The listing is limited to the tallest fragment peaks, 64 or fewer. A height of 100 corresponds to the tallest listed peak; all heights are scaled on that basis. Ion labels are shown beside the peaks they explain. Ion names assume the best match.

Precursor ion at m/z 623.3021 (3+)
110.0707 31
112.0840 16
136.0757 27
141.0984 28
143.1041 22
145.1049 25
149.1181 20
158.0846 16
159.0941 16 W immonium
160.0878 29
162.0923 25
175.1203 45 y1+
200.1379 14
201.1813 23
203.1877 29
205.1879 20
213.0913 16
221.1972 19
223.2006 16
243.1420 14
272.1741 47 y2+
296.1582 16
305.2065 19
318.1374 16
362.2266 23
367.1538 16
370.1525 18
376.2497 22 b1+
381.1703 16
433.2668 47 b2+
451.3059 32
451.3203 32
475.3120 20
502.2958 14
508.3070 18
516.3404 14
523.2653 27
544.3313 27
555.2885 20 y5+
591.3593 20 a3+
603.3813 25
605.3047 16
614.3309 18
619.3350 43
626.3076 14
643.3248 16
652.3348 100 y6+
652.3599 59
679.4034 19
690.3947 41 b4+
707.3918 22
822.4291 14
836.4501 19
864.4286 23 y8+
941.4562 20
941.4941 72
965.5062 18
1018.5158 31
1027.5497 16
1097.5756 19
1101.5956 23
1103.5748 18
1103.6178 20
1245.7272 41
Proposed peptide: (itraq8)-AGWAC(cam)PGPDPGPEPR
Posterior probability: 99%
Other contenders: none in contention
Modified residues: an iTRAQ 8-plex tag on the N-terminus and carbamidomethylation on C5
Chemical formula: C75[13C]7H122N23[15N]O24S
Monoisotopic mass: 1866.8990 Da
Error: -7.8 ppm
Matched intensity: 24%
Bonds covered: 8 of 14
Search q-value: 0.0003
Species: Felis catus

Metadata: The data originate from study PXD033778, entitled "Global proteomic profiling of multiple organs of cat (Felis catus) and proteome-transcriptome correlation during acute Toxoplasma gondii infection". Sample: Felis catus. Conditions of this sample: time: 7 days post-infection. Digested with trypsin. Spectra from TripleTOF 5600.